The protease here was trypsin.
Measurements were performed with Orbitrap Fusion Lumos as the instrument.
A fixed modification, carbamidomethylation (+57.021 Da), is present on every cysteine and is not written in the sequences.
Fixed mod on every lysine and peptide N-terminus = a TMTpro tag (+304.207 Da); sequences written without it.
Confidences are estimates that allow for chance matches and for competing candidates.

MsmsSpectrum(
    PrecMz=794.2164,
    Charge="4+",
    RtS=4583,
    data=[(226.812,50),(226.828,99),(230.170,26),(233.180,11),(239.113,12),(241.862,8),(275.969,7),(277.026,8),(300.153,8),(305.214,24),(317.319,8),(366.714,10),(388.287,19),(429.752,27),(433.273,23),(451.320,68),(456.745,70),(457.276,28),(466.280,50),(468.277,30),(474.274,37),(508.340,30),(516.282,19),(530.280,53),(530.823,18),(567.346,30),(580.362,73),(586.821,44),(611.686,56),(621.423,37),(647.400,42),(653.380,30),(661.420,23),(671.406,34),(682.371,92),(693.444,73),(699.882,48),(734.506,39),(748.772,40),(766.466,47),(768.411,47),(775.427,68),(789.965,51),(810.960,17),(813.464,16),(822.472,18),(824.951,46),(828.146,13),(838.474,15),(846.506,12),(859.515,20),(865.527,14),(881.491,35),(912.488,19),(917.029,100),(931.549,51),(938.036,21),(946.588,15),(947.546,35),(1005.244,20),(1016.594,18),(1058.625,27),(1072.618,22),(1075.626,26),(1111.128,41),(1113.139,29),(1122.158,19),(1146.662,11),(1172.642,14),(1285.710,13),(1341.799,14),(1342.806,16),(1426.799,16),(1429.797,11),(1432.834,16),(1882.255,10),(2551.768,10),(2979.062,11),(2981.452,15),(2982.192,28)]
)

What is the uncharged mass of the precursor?
3172.836 Da, found by subtracting 1.00728 from the m/z and multiplying the difference by 4.

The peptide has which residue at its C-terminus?
Lysine, K.

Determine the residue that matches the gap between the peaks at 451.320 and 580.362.
The distance between the peaks is 129.042, which fits the residue mass of glutamate (E), 129.043.

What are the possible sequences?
{"QNLDHFIIKDPTLVHTLEK": 0.99}

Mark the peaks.
mz,ion
917.03,b10++
580.36,y2
693.44,y3
456.75,b5++
451.32,y1
775.43,b4
611.69,b10+++
530.28,b6++
789.97,precursor-NH3++++
931.55,y5
466.28,y5++
586.82,b7++
671.41,y9++
1113.14,b14-H2O++
457.28,y5-H2O++
1058.63,precursor+++
305.21,whole tag
661.42,int. IKD
433.27,b1
1072.62,b13++
859.52,b9++
912.49,b5
1122.16,b14++
1342.81,y9 M+1
1341.80,y9
1172.64,b7
1285.71,b8
239.11,int. HT